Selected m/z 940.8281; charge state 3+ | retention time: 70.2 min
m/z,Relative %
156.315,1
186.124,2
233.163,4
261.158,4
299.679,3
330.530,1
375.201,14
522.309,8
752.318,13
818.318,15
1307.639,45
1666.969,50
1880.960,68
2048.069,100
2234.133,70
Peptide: IFNVLGEPVDNMGNVKVEETLPIHR
Certainty: 60%
Neutral mass: 2819.462 Da
Fragment ions: 233.163 is a2 | 261.158 is b2 | 375.201 is b3 | 522.309 is y4 | 2048.069 is y18 | 2234.133 is y20

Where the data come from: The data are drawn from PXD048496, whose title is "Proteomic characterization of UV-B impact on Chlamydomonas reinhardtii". The biological material was derived from Chlamydomonas reinhardtii. Sample conditions: material: cells, membrane-enriched pellet; treatment: UV-B; time: 16 h; medium: High Salt Medium. The protease used was trypsin. Measured on Q Exactive HF.